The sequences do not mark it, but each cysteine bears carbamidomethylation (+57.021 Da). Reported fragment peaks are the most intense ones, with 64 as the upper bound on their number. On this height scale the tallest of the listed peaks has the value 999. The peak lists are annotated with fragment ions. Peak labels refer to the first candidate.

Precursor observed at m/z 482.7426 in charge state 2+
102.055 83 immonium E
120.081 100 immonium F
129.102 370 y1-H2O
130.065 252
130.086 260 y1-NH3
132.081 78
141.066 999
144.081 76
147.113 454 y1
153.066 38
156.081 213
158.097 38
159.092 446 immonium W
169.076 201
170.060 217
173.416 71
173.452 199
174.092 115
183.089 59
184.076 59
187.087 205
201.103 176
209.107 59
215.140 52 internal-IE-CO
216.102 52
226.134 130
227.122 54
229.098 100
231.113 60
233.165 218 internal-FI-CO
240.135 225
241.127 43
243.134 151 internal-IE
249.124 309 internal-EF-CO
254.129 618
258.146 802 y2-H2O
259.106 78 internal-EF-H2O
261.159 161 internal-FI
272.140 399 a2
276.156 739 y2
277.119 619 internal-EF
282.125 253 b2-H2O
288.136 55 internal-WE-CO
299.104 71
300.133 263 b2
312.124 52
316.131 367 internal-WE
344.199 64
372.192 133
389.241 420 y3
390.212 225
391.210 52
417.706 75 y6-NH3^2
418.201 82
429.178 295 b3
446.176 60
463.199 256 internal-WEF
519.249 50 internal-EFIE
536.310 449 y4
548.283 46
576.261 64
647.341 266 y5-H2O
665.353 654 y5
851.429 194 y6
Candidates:
- (ac)-AWEFIEK 0.85
- other 0.15
PTMs: acetylation on the N-terminus | Theoretical neutral mass: 963.4702 Da | Precursor error: +0.5 ppm | Share of listed intensity explained: 63% | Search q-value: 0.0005 | Species: Fusobacterium nucleatum

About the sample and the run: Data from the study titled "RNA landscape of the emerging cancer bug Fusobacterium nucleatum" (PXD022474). The sample derives from Fusobacterium nucleatum subsp. nucleatum ATCC 23726. Proteolysis: trypsin. Spectra from Orbitrap Fusion, fragmentation method HCD.